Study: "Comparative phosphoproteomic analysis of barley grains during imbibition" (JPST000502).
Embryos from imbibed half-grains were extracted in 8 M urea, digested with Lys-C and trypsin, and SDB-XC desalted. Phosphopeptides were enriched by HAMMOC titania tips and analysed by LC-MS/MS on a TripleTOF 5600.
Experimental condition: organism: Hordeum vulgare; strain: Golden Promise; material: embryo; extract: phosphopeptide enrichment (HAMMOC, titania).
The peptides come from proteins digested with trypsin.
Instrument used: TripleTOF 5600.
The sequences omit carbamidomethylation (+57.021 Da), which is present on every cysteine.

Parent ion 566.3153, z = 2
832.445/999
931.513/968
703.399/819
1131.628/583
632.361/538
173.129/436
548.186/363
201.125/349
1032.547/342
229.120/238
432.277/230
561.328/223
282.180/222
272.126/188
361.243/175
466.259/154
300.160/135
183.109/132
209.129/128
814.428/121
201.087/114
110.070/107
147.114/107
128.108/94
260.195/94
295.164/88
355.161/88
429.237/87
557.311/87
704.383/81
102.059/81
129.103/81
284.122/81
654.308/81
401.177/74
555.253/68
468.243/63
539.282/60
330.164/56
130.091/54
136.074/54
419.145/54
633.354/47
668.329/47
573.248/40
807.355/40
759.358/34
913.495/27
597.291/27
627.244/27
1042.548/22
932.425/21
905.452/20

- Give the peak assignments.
  129.103 y1-H2O; 147.114 y1; 173.129 a2; 183.109 b2-H2O; 201.087 internal-EA; 201.125 b2; 229.120 internal-VE; 260.195 y2; 272.126 internal-EAA; 282.180 b3-H2O; 361.243 y3; 429.237 b4; 432.277 y4; 466.259 y9++; 557.311 precursor-H2O++; 561.328 y5; 632.361 y6; 703.399 y7; 814.428 y8-H2O; 832.445 y8; 913.495 y9-H2O; 931.513 y9; 1032.547 y10; 1131.628 precursor

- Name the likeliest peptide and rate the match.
  - VTVEAAEATLK - 99%

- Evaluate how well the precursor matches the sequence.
  theoretical_mz=566.3164; error=-2.0 ppm.

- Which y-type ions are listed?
  y1, y2, y3, y4, y5, y6, y7, y8, y9 and y10.

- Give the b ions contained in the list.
  b2 and b4.

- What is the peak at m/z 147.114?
  m/z 147.114 is identified as y1, representing the last residue (K), charge 1+.